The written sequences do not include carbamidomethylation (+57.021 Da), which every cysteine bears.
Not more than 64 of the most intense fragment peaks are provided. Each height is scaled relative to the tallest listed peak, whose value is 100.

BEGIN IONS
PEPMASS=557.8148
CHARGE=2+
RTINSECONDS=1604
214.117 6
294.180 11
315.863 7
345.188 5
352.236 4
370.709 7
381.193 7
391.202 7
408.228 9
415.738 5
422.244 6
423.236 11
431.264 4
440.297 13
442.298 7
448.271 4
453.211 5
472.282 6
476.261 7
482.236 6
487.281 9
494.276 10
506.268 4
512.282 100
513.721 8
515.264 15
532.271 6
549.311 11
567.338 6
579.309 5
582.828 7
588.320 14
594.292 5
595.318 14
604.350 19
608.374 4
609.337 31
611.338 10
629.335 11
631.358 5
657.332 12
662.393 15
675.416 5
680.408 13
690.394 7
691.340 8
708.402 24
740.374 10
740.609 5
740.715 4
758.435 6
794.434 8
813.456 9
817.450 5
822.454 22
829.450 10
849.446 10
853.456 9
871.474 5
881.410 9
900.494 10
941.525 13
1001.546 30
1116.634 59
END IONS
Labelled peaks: 829.450 y7, 900.494 y8, 1001.546 y9, 494.276 b5, 595.318 b6, 708.402 b7, 871.474 b8, 370.709 y6-18^2, 476.261 b5-18, 690.394 b7-18, 853.456 b8-18, 680.408 a7, 549.311 parent-17^2
Proposed peptide: LTAAHTLYPK
Certainty: near certain, 98%
PTMs: none
Elemental formula: C52H83N13O14
Calculated monoisotopic mass: 1113.6182 Da
Bonds covered: 7 of 9
Order not shown by the fragments: A4-H5, P9-K10

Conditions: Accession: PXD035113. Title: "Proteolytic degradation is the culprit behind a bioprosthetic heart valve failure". Source species: Homo sapiens. Proteolysis: trypsin. Spectrometer: maXis.